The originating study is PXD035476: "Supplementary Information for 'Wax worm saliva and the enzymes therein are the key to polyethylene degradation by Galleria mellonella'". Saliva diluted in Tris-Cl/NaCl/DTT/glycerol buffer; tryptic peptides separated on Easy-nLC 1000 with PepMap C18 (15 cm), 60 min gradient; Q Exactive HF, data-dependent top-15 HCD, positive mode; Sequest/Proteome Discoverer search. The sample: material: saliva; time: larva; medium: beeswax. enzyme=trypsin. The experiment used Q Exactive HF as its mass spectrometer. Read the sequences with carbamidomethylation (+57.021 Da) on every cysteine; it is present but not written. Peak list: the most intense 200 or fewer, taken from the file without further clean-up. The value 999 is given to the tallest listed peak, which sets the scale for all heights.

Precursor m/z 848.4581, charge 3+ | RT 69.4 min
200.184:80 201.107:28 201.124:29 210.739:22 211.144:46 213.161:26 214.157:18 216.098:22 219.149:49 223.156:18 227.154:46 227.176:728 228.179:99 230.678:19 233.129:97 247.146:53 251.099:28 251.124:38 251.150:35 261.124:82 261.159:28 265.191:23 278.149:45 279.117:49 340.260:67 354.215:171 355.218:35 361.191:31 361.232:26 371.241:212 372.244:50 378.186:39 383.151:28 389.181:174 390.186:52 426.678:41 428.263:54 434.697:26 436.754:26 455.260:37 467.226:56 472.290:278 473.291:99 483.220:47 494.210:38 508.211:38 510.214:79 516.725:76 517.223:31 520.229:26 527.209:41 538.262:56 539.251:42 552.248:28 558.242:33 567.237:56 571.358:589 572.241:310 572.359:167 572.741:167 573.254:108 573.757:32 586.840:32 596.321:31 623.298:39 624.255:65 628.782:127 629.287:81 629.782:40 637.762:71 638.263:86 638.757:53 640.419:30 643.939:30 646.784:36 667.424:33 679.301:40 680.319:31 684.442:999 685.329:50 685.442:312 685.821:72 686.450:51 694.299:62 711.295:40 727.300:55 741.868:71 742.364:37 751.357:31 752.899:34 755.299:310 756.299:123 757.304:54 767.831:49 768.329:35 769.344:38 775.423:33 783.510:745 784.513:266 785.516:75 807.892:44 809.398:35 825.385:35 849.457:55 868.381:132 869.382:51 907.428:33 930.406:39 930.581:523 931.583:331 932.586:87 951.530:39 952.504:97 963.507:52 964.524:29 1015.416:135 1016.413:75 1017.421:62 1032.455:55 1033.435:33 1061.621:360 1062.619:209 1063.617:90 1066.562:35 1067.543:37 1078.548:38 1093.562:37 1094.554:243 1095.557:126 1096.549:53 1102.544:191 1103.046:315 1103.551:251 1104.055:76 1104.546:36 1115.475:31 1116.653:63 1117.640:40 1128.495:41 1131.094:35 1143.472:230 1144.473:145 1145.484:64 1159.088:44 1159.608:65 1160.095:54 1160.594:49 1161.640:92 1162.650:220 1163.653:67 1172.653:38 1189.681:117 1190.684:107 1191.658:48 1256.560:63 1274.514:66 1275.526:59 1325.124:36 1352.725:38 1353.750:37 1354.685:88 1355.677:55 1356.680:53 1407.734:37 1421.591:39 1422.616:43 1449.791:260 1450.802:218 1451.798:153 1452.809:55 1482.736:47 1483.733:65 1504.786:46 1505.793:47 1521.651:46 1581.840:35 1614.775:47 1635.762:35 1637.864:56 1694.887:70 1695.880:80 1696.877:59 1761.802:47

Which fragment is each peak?
  371.241 y3 +PVR
  472.290 y4 +T
  571.358 y5 +V
  684.442 y6 +I
  783.510 y7 +V
  930.581 y8 +F
  1061.621 y9 +M
  1189.681 y10 +Q
  1449.791 y12 +PY
  1637.864 y14 +GM
  1694.887 y15 +G
  1102.544 y20²⁺
  1159.088 y21²⁺ +L
  227.176 b2 +LL
  340.260 b3 +L
  963.507 b10
  1094.554 b11 +M
  1482.736 b14 +PYQ
  741.868 b14²⁺
  354.215 y3-NH3
  455.260 y4-NH3
  1172.653 y10-NH3
  1078.548 b20-NH3²⁺
  1066.562 a11
  201.124 int VT
  211.144 int LP
  213.161 int VI
  219.149 int FV-CO
  233.129 int PY-CO
  247.146 int FV
  251.124 int MF-CO
  261.124 int PY
  279.117 int MF
  378.186 int MFV
  383.151 int HGGM
  389.181 int PYQ
  510.214 int PMGSH
  567.237 int PMGSHG
  228.179 b2 M+1
  355.218 y3-NH3 M+1
  372.244 y3 M+1
  390.186 int PYQ M+1
  473.291 y4 M+1
  572.359 y5 M+1
  685.442 y6 M+1
  686.450 y6 M+2
  742.364 b14²⁺ M+1
  784.513 y7 M+1
  785.516 y7 M+2
  931.583 y8 M+1
  932.586 y8 M+2
  1062.619 y9 M+1
  1063.617 y9 M+2
  1095.557 b11 M+1
  1103.046 y20²⁺ M+1
  1103.551 y20²⁺ M+2
  1104.055 y20²⁺ M+3
  1190.684 y10 M+1
  1450.802 y12 M+1
  1451.798 y12 M+2
  1452.809 y12 M+3
  1483.733 b14 M+1
  1695.880 y15 M+1
  1696.877 y15 M+2

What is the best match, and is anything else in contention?
LLLPMGSHGGMPYQMFVIVTPVR (90%)

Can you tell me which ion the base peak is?
Assignment for m/z 684.442: y6, i.e. the last 6 residues (IVTPVR), charge 1+.

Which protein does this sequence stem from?
Basic juvenile hormone-suppressible protein 1 (LOC113509921, A0A6J1WF64), residues 622 to 644 (shared; other genes: 1).

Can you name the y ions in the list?
y3, y4, y5, y6, y7, y8, y9, y10, y12, y14, y15, y20 and y21.

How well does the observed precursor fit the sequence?
The m/z should be 848.4494 in theory, so the error is +10.3 ppm.